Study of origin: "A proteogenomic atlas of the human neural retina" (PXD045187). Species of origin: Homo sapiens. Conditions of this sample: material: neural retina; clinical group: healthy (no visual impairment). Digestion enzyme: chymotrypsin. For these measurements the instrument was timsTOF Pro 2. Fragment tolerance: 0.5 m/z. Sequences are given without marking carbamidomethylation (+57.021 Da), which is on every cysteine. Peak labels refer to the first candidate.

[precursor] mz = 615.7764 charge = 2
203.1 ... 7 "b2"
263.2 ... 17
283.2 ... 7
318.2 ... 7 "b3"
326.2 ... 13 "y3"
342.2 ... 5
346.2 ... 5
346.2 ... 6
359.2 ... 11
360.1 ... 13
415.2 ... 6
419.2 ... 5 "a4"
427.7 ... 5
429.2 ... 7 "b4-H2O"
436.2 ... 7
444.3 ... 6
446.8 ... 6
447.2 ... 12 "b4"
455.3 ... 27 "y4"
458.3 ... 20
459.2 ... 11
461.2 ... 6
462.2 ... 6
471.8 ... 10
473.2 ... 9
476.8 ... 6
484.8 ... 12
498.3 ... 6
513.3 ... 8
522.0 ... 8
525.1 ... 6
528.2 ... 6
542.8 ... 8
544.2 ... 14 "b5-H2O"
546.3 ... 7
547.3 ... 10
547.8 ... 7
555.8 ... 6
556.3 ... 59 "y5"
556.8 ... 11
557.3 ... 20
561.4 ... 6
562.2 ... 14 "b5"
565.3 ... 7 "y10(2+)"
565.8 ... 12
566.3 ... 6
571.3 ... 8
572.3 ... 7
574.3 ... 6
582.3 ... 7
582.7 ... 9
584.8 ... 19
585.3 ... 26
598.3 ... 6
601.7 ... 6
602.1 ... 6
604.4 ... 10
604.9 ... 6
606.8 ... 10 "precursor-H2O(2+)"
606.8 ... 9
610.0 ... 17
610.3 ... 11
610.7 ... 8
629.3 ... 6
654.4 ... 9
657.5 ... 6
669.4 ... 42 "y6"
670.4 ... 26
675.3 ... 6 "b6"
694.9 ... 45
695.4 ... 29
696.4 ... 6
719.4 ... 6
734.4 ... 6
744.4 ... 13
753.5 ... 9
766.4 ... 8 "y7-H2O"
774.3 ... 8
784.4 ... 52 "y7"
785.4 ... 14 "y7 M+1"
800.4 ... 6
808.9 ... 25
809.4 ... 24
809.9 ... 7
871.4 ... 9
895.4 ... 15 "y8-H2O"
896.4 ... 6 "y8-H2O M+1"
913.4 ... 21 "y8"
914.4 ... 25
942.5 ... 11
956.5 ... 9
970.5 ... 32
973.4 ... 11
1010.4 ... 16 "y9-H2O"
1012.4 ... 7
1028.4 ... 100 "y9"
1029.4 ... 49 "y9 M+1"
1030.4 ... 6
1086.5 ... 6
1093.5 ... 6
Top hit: TTDEDLTEAVH
Posterior probability: 0.99
Alternative assignments: nothing close
Modified residues: none
Mass error: -2.4 ppm
Matched intensity: 39%
Cleavages seen: 8 of 10
Protein match: Cleavage and polyadenylation specificity factor subunit 6 (CPSF6, Q16630)
Location: 92-102
Neutral mass: 1229.538 Da
Residues whose order the peaks leave open: A9-H11